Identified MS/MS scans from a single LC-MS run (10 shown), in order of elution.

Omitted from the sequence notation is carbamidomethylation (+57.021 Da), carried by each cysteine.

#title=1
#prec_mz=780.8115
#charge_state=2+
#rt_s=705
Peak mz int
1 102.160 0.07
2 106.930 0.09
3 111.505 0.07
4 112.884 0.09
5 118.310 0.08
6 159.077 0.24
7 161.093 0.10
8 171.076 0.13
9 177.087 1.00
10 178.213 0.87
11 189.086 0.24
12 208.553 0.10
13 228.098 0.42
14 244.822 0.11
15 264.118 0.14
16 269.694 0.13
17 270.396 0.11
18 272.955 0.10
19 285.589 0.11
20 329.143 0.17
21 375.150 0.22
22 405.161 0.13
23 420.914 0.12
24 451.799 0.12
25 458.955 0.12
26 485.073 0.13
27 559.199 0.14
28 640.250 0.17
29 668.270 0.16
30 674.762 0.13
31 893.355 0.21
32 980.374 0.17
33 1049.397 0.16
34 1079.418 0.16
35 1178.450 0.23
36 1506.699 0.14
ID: TGTDSNSTESSETSTG - fairly confident
PTMs: none | Mass error: +0.9 ppm | Share of listed intensity explained: 41% | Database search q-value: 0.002 | Observed mass: 1559.608 Da | Cleavage: one end was not made by the enzyme
Matched peaks:
mz,ion
177.087,y2
264.118,y3
668.270,y7
159.077,b2
375.150,b4
893.355,b9
980.374,b10
559.199,b6-NH3
1049.397,b11-H2O
1178.450,b12-H2O
405.161,int. STES

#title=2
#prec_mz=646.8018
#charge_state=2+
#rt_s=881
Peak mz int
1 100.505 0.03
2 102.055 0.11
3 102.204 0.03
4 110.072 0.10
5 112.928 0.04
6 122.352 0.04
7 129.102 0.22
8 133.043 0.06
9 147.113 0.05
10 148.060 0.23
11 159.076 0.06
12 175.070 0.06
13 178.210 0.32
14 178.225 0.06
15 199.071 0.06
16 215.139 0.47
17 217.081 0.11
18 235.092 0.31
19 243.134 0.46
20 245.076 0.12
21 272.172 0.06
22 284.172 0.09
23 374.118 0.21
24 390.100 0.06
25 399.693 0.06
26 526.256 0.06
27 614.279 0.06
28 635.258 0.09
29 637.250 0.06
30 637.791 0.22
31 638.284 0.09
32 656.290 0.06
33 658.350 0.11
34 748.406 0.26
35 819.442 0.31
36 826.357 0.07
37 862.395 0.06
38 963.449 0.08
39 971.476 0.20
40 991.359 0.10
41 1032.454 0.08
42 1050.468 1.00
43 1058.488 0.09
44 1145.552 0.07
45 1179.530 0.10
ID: LESTARPSESSE - confident
PTMs: none | Mass error: -0.1 ppm | Share of listed intensity explained: 59% | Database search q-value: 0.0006 | Observed mass: 1291.589 Da | Cleavage: one end was not made by the enzyme
Matched peaks:
mz,ion
148.060,y1
235.092,y2
635.258,y6
862.395,y8
963.449,y9
1050.468,y10
1179.530,y11
243.134,b2
658.350,b6
971.476,b9
1058.488,b10
1145.552,b11
217.081,y2-H2O
1032.454,y10-H2O
215.139,a2
637.791,prec-H2O^2+
638.284,prec-NH3^2+
175.070,int. SS
102.055,immonium E

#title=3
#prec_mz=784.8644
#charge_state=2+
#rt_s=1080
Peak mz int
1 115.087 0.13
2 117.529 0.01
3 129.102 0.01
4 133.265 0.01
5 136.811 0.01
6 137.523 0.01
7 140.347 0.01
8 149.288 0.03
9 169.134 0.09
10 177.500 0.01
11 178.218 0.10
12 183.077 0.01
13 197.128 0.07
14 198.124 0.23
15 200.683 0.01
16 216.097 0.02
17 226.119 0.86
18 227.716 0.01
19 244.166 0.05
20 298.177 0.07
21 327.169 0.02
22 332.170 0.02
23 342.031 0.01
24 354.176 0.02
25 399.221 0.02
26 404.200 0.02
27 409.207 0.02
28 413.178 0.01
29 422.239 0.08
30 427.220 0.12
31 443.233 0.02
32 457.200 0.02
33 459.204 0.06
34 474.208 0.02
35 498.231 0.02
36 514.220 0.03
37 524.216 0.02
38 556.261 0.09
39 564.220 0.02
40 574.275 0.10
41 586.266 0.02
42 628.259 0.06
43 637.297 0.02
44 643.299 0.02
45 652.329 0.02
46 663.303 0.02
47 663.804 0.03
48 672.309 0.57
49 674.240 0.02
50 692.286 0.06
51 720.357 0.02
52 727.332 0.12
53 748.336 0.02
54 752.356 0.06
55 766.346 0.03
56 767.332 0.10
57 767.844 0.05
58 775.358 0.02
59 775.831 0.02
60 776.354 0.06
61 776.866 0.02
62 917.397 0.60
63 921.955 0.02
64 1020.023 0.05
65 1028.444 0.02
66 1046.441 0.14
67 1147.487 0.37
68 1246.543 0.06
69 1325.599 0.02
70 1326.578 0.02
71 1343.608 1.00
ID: PQPVTEPQQCCPK - confident
PTMs: only the fixed ones | Mass error: +1.2 ppm | Share of listed intensity explained: 77% | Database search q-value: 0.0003 | Observed mass: 1567.714 Da | Cleavage: one end was not made by the enzyme
Matched peaks:
mz,ion
244.166,y2
404.200,y3
692.286,y5
917.397,y7
459.204,y7^2+
1046.441,y8
1147.487,y9
1343.608,y11
672.309,y11^2+
226.119,b2
422.239,b4
652.329,b6
129.102,y1-H2O
1326.578,y11-NH3
663.303,y11-H2O^2+
727.332,y12-H2O^2+
198.124,a2
776.354,prec-NH3^2+
169.134,int. PV-CO
197.128,int. PV
298.177,int. PVT
354.176,int. PQQ
427.220,int. PVTE
674.240,int. PQQCC
663.804,y11-H2O^2+ 13C
776.866,prec-NH3^2+ 13C

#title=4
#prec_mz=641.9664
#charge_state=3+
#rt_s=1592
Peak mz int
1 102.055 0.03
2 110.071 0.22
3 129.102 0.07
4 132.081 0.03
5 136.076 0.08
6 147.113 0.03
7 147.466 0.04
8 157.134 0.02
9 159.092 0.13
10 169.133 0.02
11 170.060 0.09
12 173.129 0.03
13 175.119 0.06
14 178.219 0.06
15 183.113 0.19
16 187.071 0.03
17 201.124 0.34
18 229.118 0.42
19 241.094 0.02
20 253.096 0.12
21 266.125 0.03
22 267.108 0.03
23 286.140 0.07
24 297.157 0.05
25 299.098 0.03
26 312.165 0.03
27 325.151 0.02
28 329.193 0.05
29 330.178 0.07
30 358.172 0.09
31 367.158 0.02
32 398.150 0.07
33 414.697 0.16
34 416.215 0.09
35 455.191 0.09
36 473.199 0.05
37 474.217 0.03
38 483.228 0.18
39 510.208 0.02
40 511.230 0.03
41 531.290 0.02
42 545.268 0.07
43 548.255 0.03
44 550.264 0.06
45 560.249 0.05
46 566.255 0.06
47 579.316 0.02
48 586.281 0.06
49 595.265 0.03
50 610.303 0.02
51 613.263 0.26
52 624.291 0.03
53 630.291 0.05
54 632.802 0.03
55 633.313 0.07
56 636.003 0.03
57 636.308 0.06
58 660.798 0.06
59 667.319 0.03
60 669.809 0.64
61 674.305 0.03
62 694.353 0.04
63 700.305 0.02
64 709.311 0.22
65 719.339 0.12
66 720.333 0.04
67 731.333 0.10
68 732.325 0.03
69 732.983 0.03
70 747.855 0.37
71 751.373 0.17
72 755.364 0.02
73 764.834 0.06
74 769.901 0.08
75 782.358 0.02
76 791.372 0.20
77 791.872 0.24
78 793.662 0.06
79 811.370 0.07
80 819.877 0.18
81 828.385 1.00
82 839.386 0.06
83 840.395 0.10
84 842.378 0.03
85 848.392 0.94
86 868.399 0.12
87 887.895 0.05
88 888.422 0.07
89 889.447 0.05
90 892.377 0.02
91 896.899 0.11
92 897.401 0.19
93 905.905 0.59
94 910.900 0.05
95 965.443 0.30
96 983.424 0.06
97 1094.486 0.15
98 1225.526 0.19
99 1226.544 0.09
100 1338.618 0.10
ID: LDGGSGVIMEHPGEESPGR - confident
PTMs: none | Mass error: -1.0 ppm | Share of listed intensity explained: 69% | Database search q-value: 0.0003 | Observed mass: 1922.877 Da | Cleavage: one end was not made by the enzyme
Matched peaks:
mz,ion
175.119,y1
329.193,y3
545.268,y5
674.305,y6
731.333,y7
828.385,y8
414.697,y8^2+
965.443,y9
483.228,y9^2+
1094.486,y10
1225.526,y11
613.263,y11^2+
1338.618,y12
669.809,y12^2+
719.339,y13^2+
747.855,y14^2+
791.372,y15^2+
819.877,y16^2+
848.392,y17^2+
905.905,y18^2+
229.118,b2
286.140,b3
586.281,b7
312.165,y3-NH3
474.217,y9-H2O^2+
660.798,y12-H2O^2+
782.358,y15-H2O^2+
839.386,y17-H2O^2+
896.899,y18-H2O^2+
325.151,b4-H2O
201.124,a2
187.071,int. GE
267.108,int. EH
398.150,int. MEH
511.230,int. IMEH
102.055,immonium E
110.071,immonium H
732.325,y7 13C
791.872,y15^2+ 13C
897.401,y18-H2O^2+ 13C
1226.544,y11 13C

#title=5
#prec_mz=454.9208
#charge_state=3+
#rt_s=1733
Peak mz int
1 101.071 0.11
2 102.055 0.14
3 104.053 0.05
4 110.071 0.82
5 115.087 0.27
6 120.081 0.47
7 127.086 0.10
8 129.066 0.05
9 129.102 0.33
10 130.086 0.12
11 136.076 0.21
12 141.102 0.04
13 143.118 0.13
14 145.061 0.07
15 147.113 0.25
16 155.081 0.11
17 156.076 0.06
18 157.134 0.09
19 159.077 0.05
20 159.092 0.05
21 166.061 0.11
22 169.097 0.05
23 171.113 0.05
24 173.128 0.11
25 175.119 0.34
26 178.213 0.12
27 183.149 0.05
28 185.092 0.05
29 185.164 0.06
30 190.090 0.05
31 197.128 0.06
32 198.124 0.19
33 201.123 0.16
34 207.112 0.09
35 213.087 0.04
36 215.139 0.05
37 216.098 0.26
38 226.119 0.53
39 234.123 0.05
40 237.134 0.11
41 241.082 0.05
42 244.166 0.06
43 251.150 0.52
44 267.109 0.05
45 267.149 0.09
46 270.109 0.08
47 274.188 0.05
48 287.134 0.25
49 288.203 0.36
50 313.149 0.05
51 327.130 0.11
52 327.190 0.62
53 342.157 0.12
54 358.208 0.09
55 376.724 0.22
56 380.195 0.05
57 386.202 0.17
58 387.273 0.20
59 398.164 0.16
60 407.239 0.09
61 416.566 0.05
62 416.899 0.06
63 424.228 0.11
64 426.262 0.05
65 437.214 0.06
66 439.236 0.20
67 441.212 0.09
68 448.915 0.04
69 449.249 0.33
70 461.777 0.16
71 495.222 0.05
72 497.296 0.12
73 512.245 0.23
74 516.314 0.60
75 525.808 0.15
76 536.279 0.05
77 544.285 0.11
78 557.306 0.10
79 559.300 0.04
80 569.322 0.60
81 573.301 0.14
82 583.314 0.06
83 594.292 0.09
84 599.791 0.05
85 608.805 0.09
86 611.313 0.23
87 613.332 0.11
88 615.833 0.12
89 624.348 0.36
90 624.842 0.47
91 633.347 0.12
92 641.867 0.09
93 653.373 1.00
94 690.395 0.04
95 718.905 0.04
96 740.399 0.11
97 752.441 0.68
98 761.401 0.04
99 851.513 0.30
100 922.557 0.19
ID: PQSGAAVVHEIVR - confident
PTMs: none | Mass error: -0.7 ppm | Share of listed intensity explained: 62% | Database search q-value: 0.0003 | Observed mass: 1361.741 Da | Cleavage: one end was not made by the enzyme
Matched peaks:
mz,ion
175.119,y1
274.188,y2
387.273,y3
516.314,y4
653.373,y5
327.190,y5^2+
752.441,y6
376.724,y6^2+
851.513,y7
426.262,y7^2+
922.557,y8
461.777,y8^2+
497.296,y9^2+
525.808,y10^2+
569.322,y11^2+
633.347,y12^2+
226.119,b2
313.149,b3
441.212,b5
512.245,b6
611.313,b7
424.228,b9^2+
624.348,y12-H2O^2+
624.842,y12-NH3^2+
495.222,b6-NH3
594.292,b7-NH3
536.279,b11-H2O^2+
198.124,a2
583.314,a7
448.915,prec-H2O^3+
449.249,prec-NH3^3+
129.066,int. GA
143.118,int. AV-CO
145.061,int. SG
171.113,int. AV
216.098,int. QS
237.134,int. VH
267.109,int. HE
287.134,int. SGAA
380.195,int. HEI
407.239,int. AVVH
101.071,immonium Q
102.055,immonium E
110.071,immonium H

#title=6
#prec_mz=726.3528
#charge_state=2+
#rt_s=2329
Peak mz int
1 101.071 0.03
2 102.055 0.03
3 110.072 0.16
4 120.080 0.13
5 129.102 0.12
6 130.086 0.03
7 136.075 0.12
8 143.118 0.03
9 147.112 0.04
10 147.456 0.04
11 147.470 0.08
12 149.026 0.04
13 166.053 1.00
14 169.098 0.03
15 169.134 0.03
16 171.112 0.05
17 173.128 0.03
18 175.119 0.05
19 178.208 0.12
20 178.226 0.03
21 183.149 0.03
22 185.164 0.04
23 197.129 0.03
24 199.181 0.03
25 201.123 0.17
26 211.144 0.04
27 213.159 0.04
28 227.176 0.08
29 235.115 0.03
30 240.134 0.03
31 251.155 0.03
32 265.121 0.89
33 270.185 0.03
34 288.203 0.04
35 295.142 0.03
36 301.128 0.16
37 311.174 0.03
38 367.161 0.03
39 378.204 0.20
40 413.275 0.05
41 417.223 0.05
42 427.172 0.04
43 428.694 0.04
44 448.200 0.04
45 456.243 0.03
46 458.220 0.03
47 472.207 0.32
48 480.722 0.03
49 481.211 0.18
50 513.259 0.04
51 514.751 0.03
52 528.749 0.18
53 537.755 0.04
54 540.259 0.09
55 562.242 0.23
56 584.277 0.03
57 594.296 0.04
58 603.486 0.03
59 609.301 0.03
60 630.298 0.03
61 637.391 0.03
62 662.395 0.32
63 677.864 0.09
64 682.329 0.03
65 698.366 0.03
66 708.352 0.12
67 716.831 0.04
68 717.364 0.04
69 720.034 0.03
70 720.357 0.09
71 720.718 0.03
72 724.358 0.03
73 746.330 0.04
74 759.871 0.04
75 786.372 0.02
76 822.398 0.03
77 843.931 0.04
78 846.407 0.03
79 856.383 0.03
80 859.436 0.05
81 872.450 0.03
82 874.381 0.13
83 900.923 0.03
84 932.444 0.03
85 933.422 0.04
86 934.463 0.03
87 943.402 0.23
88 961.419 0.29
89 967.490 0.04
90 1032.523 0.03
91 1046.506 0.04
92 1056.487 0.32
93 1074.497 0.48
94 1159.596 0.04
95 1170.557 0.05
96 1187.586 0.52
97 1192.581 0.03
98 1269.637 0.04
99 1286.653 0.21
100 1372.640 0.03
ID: YHFNPSQSILVM(ox) - confident
PTMs: oxidation on M12 | Mass error: -0.3 ppm | Share of listed intensity explained: 71% | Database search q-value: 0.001 | Observed mass: 1450.691 Da | Cleavage: one end was not made by the enzyme
Matched peaks:
mz,ion
166.053,y1
265.121,y2
378.204,y3
301.128,b2
448.200,b3
562.242,b4
746.330,b6
874.381,b7
961.419,b8
481.211,b8^2+
1074.497,b9
537.755,b9^2+
1187.586,b10
594.296,b10^2+
1286.653,b11
102.055,y1-CH4SO
201.123,y2-CH4SO
872.450,y8-H2O
856.383,b7-H2O
428.694,b7-H2O^2+
943.402,b8-H2O
472.207,b8-H2O^2+
1056.487,b9-H2O
528.749,b9-H2O^2+
1170.557,b10-NH3
1269.637,b11-NH3
933.422,a8
1046.506,a9
1159.596,a10
185.164,int. LV-CO
199.181,int. IL-CO
213.159,int. LV
227.176,int. IL
413.275,int. SILV
513.259,int. PSQSI
101.071,immonium Q
110.072,immonium H
120.080,immonium F
136.075,immonium Y

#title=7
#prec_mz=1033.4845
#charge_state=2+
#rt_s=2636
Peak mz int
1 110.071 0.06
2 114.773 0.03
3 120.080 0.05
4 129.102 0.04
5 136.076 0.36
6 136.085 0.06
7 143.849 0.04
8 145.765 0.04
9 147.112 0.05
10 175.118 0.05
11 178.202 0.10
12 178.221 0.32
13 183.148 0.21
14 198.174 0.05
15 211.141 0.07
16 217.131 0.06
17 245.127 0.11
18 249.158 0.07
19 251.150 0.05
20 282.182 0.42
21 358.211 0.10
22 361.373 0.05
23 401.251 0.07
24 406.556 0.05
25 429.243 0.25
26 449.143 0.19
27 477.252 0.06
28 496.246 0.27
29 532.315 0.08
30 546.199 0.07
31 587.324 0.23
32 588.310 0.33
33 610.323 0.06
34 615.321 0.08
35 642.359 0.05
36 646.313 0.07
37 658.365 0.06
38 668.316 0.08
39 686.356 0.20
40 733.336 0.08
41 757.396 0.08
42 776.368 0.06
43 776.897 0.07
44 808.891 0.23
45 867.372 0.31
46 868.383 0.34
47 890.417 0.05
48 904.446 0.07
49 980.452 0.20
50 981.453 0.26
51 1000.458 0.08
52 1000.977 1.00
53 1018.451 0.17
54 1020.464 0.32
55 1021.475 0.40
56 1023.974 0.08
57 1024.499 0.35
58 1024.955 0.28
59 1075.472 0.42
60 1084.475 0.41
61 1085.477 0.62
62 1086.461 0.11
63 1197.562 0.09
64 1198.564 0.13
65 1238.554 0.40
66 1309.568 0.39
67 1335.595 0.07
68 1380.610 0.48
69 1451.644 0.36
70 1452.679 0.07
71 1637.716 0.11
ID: M(ox)PIAWAAAYGNNSDGIENR - fairly confident
PTMs: oxidation on M1 | Mass error: +10.7 ppm | Share of listed intensity explained: 31% | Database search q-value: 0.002 | Observed mass: 2064.954 Da | Cleavage: one end was not made by the enzyme
Matched peaks:
mz,ion
175.118,y1
588.310,y5
1018.451,y9
1075.472,y10
1238.554,y11
1309.568,y12
1380.610,y13
1451.644,y14
1637.716,y15
1000.458,y9-H2O
668.316,b6-H2O
1024.955,prec-NH3^2+
282.182,int. PIA
136.076,immonium Y

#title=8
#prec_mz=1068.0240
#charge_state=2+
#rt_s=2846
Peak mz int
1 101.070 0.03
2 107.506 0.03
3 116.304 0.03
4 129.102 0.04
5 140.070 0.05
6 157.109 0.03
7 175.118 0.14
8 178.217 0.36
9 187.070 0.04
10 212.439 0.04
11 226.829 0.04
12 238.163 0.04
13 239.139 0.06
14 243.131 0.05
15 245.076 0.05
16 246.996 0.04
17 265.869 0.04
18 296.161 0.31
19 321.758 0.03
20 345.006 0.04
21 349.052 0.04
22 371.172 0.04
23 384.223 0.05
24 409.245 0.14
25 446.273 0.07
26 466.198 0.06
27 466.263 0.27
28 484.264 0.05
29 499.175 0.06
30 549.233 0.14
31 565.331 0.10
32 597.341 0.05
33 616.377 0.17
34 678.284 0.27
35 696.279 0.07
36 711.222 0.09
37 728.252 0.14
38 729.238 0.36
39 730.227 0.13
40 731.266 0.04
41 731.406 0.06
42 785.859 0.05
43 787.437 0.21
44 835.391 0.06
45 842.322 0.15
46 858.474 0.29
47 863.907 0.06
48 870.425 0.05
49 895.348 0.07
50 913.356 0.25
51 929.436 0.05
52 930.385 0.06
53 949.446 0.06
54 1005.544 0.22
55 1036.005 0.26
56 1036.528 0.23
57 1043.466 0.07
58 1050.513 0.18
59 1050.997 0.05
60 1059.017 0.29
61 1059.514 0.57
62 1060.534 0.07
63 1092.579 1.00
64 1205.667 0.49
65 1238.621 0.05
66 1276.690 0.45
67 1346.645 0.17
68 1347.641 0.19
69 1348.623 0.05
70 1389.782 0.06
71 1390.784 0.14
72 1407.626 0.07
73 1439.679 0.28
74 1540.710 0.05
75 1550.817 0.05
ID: SGEDNQDLAISFAGNGLSALR - confident
PTMs: none | Mass error: +2.0 ppm | Share of listed intensity explained: 51% | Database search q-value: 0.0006 | Observed mass: 2134.033 Da | Cleavage: one end was not made by the enzyme
Matched peaks:
mz,ion
175.118,y1
446.273,y4
616.377,y6
787.437,y8
858.474,y9
1005.544,y10
1092.579,y11
1205.667,y12
1276.690,y13
1389.782,y14
930.385,b9
1043.466,b10
1348.623,b13
157.109,y1-H2O
728.252,b7-H2O
729.238,b7-NH3
842.322,b8-NH3
913.356,b9-NH3
1059.017,prec-H2O^2+
1059.514,prec-NH3^2+
187.070,int. GE
245.076,int. ED
101.070,immonium Q

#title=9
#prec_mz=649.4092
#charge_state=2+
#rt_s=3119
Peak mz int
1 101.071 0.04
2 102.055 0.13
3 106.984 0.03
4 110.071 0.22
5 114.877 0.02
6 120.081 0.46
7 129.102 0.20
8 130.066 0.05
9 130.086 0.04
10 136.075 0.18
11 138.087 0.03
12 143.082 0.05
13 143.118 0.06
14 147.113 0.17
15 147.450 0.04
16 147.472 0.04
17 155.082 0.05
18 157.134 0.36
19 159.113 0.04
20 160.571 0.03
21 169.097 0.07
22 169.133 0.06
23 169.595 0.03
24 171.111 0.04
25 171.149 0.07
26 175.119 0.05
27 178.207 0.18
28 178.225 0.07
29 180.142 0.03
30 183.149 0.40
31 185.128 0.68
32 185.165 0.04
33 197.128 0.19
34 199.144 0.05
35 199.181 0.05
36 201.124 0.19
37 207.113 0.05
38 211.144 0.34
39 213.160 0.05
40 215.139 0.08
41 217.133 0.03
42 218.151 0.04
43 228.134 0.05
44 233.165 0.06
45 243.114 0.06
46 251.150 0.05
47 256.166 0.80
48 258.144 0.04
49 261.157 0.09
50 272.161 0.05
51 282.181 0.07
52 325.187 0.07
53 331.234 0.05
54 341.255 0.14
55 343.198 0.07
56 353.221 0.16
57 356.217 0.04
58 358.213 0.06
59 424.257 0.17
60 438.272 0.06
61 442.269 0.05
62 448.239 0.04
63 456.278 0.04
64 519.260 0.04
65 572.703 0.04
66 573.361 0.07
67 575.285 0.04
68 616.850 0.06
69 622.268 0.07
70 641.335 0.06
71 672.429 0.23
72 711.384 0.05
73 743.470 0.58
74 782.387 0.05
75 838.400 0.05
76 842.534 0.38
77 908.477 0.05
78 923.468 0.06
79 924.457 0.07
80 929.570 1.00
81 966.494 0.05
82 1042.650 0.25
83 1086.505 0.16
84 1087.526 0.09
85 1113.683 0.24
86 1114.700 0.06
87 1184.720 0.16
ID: LAALSVAVIELAK - confident
PTMs: none | Mass error: +1.7 ppm | Share of listed intensity explained: 56% | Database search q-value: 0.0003 | Observed mass: 1296.804 Da | Cleavage: one end was not made by the enzyme
Matched peaks:
mz,ion
147.113,y1
218.151,y2
331.234,y3
573.361,y5
672.429,y6
743.470,y7
842.534,y8
929.570,y9
1042.650,y10
1113.683,y11
1184.720,y12
185.128,b2
256.166,b3
456.278,b5
129.102,y1-H2O
130.086,y1-NH3
201.124,y2-NH3
442.269,y4-H2O
438.272,b5-H2O
157.134,a2
143.082,int. AA
143.118,int. VA-CO
171.111,int. VA
185.165,int. VI-CO
213.160,int. VI
258.144,int. SVA
272.161,int. ALS
343.198,int. AALS
356.217,int. IEL
102.055,immonium E
1114.700,y11 13C

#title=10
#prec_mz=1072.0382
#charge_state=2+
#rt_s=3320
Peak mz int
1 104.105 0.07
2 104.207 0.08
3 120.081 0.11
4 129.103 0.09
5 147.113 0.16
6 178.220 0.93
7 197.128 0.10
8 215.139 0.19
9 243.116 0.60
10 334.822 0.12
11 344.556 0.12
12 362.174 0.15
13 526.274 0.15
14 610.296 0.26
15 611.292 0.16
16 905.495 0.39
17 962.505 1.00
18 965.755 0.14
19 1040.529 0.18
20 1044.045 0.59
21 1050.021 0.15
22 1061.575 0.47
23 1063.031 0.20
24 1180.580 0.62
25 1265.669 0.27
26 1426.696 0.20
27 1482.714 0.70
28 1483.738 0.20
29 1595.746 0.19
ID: LTM(ox)VSLGCGFVGPVVGGWYK - confident
PTMs: oxidation on M3 | Mass error: -1.1 ppm | Share of listed intensity explained: 52% | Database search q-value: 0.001 | Observed mass: 2142.062 Da | Cleavage: one end was not made by the enzyme
Matched peaks:
mz,ion
147.113,y1
610.296,y5
905.495,y8
962.505,y9
1061.575,y10
1265.669,y12
1482.714,y14
215.139,b2
362.174,b3
129.103,y1-H2O
197.128,b2-H2O
1063.031,prec-H2O^2+
120.081,immonium F
611.292,y5 13C
1483.738,y14 13C

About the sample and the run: The sample: run type: standard; material: synthetic tryptic peptide pool. Spectra were recorded on Orbitrap Fusion ETD using HCD fragmentation. Source: synthetic peptides.